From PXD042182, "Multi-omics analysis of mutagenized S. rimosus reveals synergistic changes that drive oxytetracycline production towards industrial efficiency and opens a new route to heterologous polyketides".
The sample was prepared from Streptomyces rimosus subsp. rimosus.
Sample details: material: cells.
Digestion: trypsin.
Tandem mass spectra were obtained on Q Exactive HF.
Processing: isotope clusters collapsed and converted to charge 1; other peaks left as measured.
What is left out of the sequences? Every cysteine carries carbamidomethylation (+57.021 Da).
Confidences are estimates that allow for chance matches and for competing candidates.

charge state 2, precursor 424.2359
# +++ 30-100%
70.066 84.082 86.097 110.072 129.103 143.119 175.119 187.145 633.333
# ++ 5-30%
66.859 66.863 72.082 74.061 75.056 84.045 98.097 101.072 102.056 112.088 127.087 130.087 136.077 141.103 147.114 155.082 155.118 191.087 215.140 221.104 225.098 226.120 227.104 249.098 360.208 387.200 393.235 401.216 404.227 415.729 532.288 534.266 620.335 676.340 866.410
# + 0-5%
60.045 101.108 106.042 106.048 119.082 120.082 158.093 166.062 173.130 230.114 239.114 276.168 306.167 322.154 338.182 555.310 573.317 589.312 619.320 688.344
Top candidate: TLTQQTR
P(correct): 98%
Modified residues: none | Calculated monoisotopic mass: 846.4559 Da | Error: +1.6 ppm | Explained intensity: 38% | Cleavages seen: 5 of 6 | From protein: Glucosamine-6-phosphate deaminase (nagB, A0ABY3YYK0) | Taxon: Streptomyces rimosus
Assigned peaks:
  175.12 y1
  276.17 y2
  404.23 y3
  532.29 y4
  633.33 y5
  215.14 b2
  158.09 y1-NH3
  387.20 y3-NH3
  74.06 a1
  187.15 a2
  84.05 imm(Q-NH3)
  86.10 imm(L/I)
  101.07 imm(Q)
  112.09 imm(R-NH3)